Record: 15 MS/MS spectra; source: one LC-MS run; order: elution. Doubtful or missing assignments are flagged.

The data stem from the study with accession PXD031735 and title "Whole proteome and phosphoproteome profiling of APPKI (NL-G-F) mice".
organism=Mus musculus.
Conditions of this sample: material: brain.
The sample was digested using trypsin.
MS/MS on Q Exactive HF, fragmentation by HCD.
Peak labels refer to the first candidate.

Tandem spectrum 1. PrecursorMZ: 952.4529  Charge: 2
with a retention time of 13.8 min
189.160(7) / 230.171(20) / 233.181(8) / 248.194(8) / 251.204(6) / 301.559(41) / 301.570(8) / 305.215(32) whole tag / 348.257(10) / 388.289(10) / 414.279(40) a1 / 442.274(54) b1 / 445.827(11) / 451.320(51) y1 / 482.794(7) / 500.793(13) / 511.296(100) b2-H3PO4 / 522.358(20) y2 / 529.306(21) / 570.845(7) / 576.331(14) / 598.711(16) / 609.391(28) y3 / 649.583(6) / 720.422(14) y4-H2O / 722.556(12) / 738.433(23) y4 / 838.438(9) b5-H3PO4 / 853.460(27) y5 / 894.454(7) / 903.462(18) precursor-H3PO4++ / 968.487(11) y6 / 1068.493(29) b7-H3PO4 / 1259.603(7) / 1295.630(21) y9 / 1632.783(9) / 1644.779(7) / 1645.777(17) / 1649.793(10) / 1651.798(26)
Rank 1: [TMTpro]-HS[Phospho]PTEDDESAK[TMTpro], probability 95%; else [TMTpro]-HSPT[Phospho]EDDESAK[TMTpro], probability 5%

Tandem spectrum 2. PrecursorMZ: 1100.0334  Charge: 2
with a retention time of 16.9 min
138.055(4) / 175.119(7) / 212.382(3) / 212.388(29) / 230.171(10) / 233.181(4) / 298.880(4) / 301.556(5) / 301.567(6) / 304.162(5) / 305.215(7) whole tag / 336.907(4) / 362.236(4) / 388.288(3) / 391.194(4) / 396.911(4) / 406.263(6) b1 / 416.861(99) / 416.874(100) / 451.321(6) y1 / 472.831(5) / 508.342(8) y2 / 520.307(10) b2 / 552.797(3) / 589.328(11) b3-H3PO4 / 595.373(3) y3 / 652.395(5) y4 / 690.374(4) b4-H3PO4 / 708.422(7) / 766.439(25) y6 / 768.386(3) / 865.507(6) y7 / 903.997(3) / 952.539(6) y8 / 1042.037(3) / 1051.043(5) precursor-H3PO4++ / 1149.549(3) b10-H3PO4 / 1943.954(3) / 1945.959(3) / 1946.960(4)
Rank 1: [TMTpro]-TNS[Phospho]TGGSSGNSVGGGSGK[TMTpro], probability 65%; else [TMTpro]-TNSTGGS[Phospho]SGNSVGGGSGK[TMTpro], probability 10%; else [TMTpro]-TNST[Phospho]GGSSGNSVGGGSGK[TMTpro], probability 10%; else [TMTpro]-TNSTGGSS[Phospho]GNSVGGGSGK[TMTpro], probability 10%

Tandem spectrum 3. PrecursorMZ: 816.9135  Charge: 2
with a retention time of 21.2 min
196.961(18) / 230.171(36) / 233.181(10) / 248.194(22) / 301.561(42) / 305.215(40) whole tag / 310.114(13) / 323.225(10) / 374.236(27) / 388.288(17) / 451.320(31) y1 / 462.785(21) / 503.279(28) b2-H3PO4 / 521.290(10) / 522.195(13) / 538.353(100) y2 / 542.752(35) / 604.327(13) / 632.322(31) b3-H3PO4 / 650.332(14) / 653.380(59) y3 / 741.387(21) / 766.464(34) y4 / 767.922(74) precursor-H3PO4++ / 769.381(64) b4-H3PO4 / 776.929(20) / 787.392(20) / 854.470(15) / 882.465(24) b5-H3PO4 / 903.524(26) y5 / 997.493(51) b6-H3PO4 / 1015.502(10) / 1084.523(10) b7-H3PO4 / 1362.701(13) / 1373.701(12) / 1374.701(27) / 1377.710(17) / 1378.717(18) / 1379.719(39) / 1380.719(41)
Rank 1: [TMTpro]-S[Phospho]EEHIDSK[TMTpro], probability 99%

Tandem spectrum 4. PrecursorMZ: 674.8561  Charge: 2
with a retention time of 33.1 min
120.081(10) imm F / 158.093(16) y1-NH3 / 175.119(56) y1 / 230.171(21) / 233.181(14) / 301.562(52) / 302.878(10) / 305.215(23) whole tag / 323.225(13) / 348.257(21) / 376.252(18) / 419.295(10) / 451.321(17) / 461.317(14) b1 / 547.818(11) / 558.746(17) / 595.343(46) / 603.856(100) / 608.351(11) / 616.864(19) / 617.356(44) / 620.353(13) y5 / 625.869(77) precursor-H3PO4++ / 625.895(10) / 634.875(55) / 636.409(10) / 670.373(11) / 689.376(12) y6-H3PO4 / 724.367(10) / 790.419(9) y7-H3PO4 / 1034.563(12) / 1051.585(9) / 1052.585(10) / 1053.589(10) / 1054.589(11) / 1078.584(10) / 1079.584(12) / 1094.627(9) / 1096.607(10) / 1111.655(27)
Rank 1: [TMTpro]-RTS[Phospho]LFANR, probability 90%; else [TMTpro]-RT[Phospho]SLFANR, probability 5%

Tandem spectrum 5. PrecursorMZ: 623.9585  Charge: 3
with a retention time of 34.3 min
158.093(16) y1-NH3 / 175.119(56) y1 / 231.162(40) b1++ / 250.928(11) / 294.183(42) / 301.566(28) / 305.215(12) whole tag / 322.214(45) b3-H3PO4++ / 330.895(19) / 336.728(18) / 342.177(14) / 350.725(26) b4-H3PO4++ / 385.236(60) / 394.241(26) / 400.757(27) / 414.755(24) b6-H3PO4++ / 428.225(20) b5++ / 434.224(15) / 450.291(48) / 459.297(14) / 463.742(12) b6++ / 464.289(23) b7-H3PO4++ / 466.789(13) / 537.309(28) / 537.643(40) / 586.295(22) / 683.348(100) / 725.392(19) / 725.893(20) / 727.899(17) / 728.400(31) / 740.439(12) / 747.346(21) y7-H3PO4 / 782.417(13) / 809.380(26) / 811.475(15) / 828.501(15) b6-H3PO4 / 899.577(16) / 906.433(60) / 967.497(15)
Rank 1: [TMTpro]-RLS[Phospho]GGAVPS[Phospho]ASM[Oxidation]TR, probability 45%; else [TMTpro]-RLS[Phospho]GGAVPSAS[Phospho]M[Oxidation]TR, probability 30%; else [TMTpro]-RLS[Phospho]GGAVPSASM[Oxidation]T[Phospho]R, probability 15%

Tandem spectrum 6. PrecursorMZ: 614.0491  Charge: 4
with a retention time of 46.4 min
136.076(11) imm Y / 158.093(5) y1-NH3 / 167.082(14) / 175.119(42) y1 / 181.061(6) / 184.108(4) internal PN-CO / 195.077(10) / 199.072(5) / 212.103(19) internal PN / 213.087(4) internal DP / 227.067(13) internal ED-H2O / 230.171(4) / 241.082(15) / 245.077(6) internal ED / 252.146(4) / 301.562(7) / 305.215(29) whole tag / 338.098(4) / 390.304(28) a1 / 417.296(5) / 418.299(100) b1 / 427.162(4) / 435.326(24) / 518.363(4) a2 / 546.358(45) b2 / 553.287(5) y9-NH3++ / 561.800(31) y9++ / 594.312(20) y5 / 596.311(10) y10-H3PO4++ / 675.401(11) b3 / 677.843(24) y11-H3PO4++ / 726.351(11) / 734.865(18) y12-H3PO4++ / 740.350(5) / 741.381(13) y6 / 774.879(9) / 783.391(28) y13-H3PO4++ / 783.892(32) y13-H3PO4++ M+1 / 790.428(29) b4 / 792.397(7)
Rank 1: [TMTpro]-LQEDPNYS[Phospho]PQRFPNAHR, probability 99%

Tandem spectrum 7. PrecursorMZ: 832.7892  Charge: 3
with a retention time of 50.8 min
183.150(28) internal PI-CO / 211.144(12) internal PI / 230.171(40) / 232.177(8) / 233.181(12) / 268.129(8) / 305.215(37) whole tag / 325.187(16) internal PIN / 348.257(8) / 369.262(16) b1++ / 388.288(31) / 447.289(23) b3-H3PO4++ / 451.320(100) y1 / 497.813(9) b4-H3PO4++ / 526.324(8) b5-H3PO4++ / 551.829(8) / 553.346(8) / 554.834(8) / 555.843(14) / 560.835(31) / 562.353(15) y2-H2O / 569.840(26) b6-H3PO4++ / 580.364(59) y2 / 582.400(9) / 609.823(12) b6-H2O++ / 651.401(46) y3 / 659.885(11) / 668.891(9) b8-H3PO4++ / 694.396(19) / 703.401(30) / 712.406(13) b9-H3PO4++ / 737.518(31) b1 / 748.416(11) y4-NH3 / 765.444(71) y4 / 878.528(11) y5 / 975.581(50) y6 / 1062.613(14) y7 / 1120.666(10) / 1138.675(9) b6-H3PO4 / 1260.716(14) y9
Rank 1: [TMTpro]-K[TMTpro]SS[Phospho]TGSPTSPINAEK[TMTpro], probability 80%; else [TMTpro]-K[TMTpro]S[Phospho]STGSPTSPINAEK[TMTpro], probability 20%

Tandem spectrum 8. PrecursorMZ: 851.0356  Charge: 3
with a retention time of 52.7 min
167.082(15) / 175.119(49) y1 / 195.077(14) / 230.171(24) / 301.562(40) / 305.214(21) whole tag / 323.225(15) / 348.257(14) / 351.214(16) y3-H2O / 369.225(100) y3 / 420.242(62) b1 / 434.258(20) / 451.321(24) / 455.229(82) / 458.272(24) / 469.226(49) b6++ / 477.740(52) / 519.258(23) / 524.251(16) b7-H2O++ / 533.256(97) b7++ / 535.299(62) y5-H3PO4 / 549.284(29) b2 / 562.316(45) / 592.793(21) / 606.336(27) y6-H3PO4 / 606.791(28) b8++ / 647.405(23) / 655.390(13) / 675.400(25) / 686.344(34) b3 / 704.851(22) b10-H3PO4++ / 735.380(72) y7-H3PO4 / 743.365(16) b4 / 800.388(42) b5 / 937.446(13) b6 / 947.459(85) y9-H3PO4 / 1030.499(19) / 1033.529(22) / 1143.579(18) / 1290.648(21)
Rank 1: [TMTpro]-DEHGGHQFLT[Phospho]PDEAPS[Phospho]PPR, probability 99%

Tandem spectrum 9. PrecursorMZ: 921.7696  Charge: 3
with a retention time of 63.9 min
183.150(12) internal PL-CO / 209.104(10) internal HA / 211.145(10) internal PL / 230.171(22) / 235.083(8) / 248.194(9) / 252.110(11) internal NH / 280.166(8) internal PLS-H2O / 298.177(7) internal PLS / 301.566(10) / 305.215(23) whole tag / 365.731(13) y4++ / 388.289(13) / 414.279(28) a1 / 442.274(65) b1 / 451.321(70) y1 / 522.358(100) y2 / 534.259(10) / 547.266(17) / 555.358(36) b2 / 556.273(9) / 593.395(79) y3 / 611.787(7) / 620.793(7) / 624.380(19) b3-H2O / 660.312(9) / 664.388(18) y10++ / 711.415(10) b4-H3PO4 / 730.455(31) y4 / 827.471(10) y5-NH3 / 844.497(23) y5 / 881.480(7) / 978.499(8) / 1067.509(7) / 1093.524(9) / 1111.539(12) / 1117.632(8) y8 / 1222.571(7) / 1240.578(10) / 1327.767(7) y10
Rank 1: [TMTpro]-HLSS[Phospho]TS[Phospho]DDEPLSSVNHAAK[TMTpro], probability 35%; else [TMTpro]-HLS[Phospho]STS[Phospho]DDEPLSSVNHAAK[TMTpro], probability 20%; else [TMTpro]-HLSST[Phospho]S[Phospho]DDEPLSSVNHAAK[TMTpro], probability 20%; else [TMTpro]-HLSS[Phospho]T[Phospho]SDDEPLSSVNHAAK[TMTpro], probability 15%

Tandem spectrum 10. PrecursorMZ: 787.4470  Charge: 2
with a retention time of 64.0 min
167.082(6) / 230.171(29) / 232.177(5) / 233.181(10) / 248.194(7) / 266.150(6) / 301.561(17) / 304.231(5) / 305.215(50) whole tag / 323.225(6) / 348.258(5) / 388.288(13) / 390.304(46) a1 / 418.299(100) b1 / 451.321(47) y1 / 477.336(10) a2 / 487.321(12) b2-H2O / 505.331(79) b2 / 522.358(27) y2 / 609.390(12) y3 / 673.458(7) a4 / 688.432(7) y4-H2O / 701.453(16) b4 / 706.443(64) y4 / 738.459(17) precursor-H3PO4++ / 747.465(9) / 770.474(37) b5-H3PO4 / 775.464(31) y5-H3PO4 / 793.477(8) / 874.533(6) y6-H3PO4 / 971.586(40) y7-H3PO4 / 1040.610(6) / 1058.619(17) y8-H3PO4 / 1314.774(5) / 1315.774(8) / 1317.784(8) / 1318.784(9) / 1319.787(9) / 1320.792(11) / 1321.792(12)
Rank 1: [TMTpro]-LSPVS[Phospho]PSAK[TMTpro], probability 99%

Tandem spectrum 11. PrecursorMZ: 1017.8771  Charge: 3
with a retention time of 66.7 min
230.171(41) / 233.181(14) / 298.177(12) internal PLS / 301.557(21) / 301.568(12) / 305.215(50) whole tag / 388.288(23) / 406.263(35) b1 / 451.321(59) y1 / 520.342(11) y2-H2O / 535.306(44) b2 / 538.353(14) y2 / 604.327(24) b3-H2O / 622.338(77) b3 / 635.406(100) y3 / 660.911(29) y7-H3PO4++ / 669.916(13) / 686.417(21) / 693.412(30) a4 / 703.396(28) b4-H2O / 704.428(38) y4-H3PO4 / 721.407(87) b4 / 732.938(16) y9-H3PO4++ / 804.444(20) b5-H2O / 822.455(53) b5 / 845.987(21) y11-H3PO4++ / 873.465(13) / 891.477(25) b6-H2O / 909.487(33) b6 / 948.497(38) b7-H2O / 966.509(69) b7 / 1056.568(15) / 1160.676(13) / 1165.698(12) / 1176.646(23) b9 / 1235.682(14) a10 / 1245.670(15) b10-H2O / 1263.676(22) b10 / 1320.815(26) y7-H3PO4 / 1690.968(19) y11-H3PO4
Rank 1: [TMTpro]-TESVTSGPLSPEGSPSK[TMTpro]S[Phospho]PSK[TMTpro], probability 95%

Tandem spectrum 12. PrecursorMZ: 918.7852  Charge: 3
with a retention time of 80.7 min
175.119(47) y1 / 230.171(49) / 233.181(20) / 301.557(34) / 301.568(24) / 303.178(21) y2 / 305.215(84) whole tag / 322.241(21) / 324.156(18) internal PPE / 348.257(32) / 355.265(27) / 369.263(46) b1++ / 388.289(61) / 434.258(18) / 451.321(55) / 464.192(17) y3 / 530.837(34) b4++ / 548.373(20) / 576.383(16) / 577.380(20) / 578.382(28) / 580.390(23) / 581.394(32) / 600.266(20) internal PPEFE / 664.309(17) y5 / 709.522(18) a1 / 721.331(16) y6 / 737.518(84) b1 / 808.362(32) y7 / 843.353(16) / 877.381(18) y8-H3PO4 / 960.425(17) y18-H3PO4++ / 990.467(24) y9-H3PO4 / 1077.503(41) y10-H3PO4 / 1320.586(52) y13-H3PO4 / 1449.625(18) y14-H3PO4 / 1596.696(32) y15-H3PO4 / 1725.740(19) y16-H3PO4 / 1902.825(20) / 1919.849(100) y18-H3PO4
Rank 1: [+304.2071]-K[+304.2071]PPEFEGGESLS[+79.9663]SGSLC[+58.0055]QR, probability 85%

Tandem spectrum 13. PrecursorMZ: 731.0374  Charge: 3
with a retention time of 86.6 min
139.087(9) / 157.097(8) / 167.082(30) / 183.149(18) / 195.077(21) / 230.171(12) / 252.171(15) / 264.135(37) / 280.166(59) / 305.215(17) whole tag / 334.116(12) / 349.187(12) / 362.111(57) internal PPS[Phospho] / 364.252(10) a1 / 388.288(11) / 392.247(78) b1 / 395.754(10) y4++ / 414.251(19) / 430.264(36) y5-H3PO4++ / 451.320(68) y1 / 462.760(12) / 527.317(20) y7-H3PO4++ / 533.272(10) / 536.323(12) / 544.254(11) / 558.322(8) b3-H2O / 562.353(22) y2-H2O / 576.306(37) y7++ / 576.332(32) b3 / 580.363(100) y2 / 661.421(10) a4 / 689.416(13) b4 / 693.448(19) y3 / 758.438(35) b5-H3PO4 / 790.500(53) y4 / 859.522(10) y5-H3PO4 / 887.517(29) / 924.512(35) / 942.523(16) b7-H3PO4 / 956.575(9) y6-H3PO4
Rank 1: [TMTpro]-SPSLS[Phospho]PSPPS[Phospho]PIEK[TMTpro], probability 95%

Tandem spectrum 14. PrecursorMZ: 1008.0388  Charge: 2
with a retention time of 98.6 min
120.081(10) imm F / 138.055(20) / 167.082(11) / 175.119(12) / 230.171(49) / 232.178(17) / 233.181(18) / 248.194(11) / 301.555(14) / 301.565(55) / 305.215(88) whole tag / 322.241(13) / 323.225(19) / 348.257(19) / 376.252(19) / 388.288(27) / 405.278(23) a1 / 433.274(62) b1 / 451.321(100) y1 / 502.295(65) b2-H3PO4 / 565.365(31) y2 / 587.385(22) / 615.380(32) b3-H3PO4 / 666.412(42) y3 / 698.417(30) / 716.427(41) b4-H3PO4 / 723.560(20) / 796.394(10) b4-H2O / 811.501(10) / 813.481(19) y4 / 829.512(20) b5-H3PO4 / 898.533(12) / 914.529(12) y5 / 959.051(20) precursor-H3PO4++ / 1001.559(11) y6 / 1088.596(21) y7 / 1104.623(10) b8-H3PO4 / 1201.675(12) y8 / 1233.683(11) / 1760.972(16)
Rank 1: [TMTpro]-QS[Phospho]LTLSSTFTNK[TMTpro], probability 99%

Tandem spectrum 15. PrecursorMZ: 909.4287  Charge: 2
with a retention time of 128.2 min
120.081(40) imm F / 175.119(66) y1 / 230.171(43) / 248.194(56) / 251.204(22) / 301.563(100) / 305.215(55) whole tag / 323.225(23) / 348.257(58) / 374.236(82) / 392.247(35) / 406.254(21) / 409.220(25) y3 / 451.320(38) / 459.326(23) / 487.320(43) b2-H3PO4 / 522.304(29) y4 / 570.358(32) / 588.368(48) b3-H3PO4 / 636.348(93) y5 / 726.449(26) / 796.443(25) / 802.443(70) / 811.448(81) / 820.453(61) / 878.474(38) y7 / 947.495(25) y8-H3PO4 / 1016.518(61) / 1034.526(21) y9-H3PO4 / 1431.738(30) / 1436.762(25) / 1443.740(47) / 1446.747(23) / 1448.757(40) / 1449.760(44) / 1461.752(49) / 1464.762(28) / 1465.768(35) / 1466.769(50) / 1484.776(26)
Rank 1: [TMTpro]-S[Phospho]LTSS[Phospho]LENIFSR, probability 50%; else [TMTpro]-SLT[Phospho]SS[Phospho]LENIFSR, probability 40%